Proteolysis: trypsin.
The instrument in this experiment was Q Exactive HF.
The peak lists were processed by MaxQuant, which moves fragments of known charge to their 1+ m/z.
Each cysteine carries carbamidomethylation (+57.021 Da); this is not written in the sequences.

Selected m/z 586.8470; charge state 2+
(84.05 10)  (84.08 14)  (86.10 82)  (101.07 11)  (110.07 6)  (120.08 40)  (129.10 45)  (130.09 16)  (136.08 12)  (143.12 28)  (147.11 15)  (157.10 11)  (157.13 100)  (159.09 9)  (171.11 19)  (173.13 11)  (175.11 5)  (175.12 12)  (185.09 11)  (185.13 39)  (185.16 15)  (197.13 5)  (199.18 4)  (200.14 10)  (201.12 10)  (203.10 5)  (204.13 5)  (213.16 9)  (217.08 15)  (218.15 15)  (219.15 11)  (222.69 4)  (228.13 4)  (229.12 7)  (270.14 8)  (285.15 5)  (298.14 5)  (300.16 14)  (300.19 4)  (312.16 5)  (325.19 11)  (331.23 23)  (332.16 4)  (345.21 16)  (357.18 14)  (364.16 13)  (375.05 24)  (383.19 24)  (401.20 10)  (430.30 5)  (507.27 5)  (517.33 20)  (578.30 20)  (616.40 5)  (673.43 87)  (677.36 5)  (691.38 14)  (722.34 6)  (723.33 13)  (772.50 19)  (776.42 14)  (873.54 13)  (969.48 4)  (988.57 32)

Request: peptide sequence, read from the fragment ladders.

Neutral mass 1171.679 Da (precursor m/z 586.8470, 2+).

y series | from C-terminus | start H2O + H+ (19.018):
y1 147.11: +128.09 = K
y2 218.15: +71.04 = A
y3 331.23: +113.08 = L/I
y4 430.30: +99.07 = V
y5 517.33: +87.03 = S
y6 616.40: +99.07 = V
y7 673.43: +57.03 = G
y8 772.50: +99.07 = V
y9 873.54: +101.04 = T
y10 988.57: +115.03 = D
MH+ exceeds the last y ion by 184.12, corresponding to a mass that would fit A + L/I

b ions in order from the N-terminus, measured from a proton (1.007):
b2 185.13: +184.12 = a mass that would fit A + L/I
b3 300.16: +115.03 = D
b4 401.20: +101.04 = T

The steps fix {184.12}DTVGVSVLAK, where a mass stands for residues that they leave open. Mass does not tell L from I, so L stands for either.

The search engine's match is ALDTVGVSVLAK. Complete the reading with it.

- AL: calculated 184.121, observed 184.12
Its calculated mass is 1171.681 Da, and the precursor gives 1171.679.

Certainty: 0.99
Ions assigned: 147.11 -> y1 +K; 218.15 -> y2 +A; 331.23 -> y3 +L; 430.30 -> y4 +V; 517.33 -> y5 +S; 616.40 -> y6 +V; 673.43 -> y7 +G; 772.50 -> y8 +V; 873.54 -> y9 +T; 988.57 -> y10 +D; 185.13 -> b2 +AL; 300.16 -> b3 +D; 401.20 -> b4 +T; 129.10 -> y1-H2O; 130.09 -> y1-NH3; 200.14 -> y2-H2O; 201.12 -> y2-NH3; 300.19 -> y6-NH3++; 383.19 -> b4-H2O; 157.13 -> a2; 157.10 -> int(VG); 185.16 -> int(VL-CO); 213.16 -> int(VL); 217.08 -> int(DT); 229.12 -> int(LD); 84.08 -> imm. K-NH3; 86.10 -> imm. L/I